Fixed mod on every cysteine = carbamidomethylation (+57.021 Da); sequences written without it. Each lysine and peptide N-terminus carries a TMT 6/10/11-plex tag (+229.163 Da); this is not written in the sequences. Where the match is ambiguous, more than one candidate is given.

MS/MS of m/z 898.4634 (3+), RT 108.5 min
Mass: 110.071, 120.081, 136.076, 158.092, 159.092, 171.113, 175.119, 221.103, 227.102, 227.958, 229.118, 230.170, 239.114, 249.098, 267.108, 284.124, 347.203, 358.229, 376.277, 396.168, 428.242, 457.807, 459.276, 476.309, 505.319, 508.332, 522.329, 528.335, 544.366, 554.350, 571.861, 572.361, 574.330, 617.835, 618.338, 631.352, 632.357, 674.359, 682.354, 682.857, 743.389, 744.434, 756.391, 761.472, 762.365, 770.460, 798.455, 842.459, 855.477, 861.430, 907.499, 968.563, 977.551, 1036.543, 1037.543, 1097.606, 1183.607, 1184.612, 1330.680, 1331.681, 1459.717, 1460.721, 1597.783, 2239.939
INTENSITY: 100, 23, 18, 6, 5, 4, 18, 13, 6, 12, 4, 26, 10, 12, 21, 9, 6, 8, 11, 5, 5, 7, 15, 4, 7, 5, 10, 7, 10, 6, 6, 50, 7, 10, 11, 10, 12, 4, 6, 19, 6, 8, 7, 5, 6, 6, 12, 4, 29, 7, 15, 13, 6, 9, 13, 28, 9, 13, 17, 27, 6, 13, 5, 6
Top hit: QTLPEGIEHEFFEYLGNLTAR
ID confidence: very strong, 99%
Molecular formula: C120[13C]4H186N29[15N]O37
Monoisotopic mass: 2692.3700 Da
Bonds covered: 17 of 20
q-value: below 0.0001
Source protein: Nicotinate phosphoribosyltransferase (Naprt, Q9VQX4)
Organism: Drosophila melanogaster
What each peak is: 110.071 is H immonium, 572.361 is b3, 855.477 is b6, 1097.606 is b8, 1331.681 is y11 M+1, 230.170 is cleaved tag, 120.081 is F immonium, 267.108 is int. EH, 136.076 is Y immonium, 175.119 is y1, 1330.680 is y11, 459.276 is b2, 907.499 is y8, 968.563 is b7, 1184.612 is y10 M+1, 249.098 is int. EH-H2O, 798.455 is b5, 618.338 is b9^2 M+1, 239.114 is int. EH-CO, 631.352 is y6, 544.366 is a3, 617.835 is b9^2, 1036.543 is y9, 1183.607 is y10, 284.124 is int. PEG, 744.434 is y7, 358.229 is b1, 574.330 is y5, 1459.717 is y12, 554.350 is b3-H2O, 227.102 is int. PE, 770.460 is a5, 158.092 is y1-NH3, 682.354 is b10^2, 347.203 is y3, 171.113 is int. GI

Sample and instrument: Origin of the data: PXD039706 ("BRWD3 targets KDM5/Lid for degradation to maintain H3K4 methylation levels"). The sample was obtained from Drosophila melanogaster. Experimental condition: material: embryos; time: 18-24 h after egg laying; extract: anti-HA immunoprecipitation; mixed conditions: BRWD3-HA IP and Oregon-R control IP, 3 replicates each. The proteins underwent trypsin digestion. The peptide ions were fragmented by HCD; the mass spectrometer was Orbitrap Fusion.